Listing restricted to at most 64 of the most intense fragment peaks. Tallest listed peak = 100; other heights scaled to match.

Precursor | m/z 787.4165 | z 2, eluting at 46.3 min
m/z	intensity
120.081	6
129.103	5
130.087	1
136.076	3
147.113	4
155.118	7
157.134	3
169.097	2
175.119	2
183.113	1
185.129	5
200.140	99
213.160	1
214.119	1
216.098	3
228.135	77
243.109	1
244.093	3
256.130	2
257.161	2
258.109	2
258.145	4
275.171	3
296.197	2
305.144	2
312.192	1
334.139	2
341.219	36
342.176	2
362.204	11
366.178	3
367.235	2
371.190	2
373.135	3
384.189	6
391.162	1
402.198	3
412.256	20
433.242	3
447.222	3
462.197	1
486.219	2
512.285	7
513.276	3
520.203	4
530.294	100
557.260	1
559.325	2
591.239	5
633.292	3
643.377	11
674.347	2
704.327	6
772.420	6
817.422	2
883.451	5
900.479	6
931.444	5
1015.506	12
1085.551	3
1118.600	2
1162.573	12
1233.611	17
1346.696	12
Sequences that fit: {"[Carbamidomethyl]-AVIAFDQEIPASQK": "moderate, 75%"}
Measured neutral mass: 1572.818 Da
Explained peaks: 147.113 [y1], 275.171 [y2], 362.204 [y3], 433.242 [y4], 530.294 [y5], 643.377 [y6], 772.420 [y7], 900.479 [y8], 1015.506 [y9], 1162.573 [y10], 1233.611 [y11], 1346.696 [y12], 228.135 [b2], 341.219 [b3], 412.256 [b4], 559.325 [b5], 674.347 [b6], 931.444 [b8], 129.103 [y1-H2O], 130.087 [y1-NH3], 257.161 [y2-H2O], 258.145 [y2-NH3], 512.285 [y5-H2O], 883.451 [y8-NH3], 200.140 [a2], 157.134 [internal-IA-CO], 169.097 [internal-PA], 185.129 [internal-IA], 213.160 [internal-VI], 216.098 [internal-SQ], 244.093 [internal-DQ], 256.130 [internal-PAS], 258.109 [internal-QE], 334.139 [internal-AFD], 371.190 [internal-QEI], 373.135 [internal-DQE], 384.189 [internal-PASQ], 391.162 [internal-FDQ], 447.222 [internal-IAFD], 462.197 [internal-AFDQ], 486.219 [internal-DQEI], 520.203 [internal-FDQE], 120.081 [imm(F)]

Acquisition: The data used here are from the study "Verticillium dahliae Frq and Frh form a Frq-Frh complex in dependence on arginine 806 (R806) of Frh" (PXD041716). Sample from Verticillium dahliae JR2. Sample conditions: strain: JR2; material: mycelium; medium: simulated xylem medium (liquid); time: 2 days. The peptides result from digestion with trypsin. Instrument: Q Exactive HF (fragmentation by HCD).